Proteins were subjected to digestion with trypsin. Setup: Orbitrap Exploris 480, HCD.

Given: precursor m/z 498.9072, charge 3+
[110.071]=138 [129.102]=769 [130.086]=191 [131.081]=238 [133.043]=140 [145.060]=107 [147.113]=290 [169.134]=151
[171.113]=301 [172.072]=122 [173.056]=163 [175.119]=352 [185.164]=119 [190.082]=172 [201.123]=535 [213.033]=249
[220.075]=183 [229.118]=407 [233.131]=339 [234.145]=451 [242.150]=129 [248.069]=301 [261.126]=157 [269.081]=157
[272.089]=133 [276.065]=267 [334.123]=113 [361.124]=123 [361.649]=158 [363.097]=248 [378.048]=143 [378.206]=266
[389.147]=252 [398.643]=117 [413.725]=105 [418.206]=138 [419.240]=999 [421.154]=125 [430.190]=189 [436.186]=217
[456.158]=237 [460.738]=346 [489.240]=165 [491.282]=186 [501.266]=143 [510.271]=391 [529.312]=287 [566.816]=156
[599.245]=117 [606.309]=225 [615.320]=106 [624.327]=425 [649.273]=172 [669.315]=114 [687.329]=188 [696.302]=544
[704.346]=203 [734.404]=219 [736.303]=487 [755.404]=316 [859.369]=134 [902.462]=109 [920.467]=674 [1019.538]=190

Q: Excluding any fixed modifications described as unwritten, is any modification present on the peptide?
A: Yes, specifically carbamidomethylation on C2.

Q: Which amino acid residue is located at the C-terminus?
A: Lysine (K)

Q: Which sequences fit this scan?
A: SC(cam)DLVGEKDKESK
Match confidence: very strong

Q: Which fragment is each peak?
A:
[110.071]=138[unassigned] [129.102]=769[y1-H2O+] [130.086]=191[y1-NH3+] [131.081]=238[unassigned] [133.043]=140[immonium C(cam)] [145.060]=107[unassigned] [147.113]=290[y1+] [169.134]=151[unassigned]
[171.113]=301[unassigned] [172.072]=122[unassigned] [173.056]=163[unassigned] [175.119]=352[unassigned] [185.164]=119[unassigned] [190.082]=172[unassigned] [201.123]=535[unassigned] [213.033]=249[unassigned]
[220.075]=183[a2+] [229.118]=407[unassigned] [233.131]=339[unassigned] [234.145]=451[y2+] [242.150]=129[unassigned] [248.069]=301[b2+] [261.126]=157[unassigned] [269.081]=157[unassigned]
[272.089]=133[unassigned] [276.065]=267[unassigned] [334.123]=113[unassigned] [361.124]=123[unassigned] [361.649]=158[unassigned] [363.097]=248[b3+] [378.048]=143[unassigned] [378.206]=266[unassigned]
[389.147]=252[internal C(cam)DL] [398.643]=117[unassigned] [413.725]=105[unassigned] [418.206]=138[unassigned] [419.240]=999[unassigned] [421.154]=125[unassigned] [430.190]=189[internal GEKD] [436.186]=217[unassigned]
[456.158]=237[unassigned] [460.738]=346[y8++] [489.240]=165[unassigned] [491.282]=186[y4+] [501.266]=143[y9-H2O++] [510.271]=391[y9++] [529.312]=287[unassigned] [566.816]=156[y10++]
[599.245]=117[unassigned] [606.309]=225[y5+] [615.320]=106[y11-H2O++] [624.327]=425[y11++] [649.273]=172[unassigned] [669.315]=114[unassigned] [687.329]=188[unassigned] [696.302]=544[unassigned]
[704.346]=203[y12++] [734.404]=219[y6+] [736.303]=487[unassigned] [755.404]=316[unassigned] [859.369]=134[unassigned] [902.462]=109[y8-H2O+] [920.467]=674[y8+] [1019.538]=190[y9+]

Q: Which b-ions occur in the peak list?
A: b2 and b3.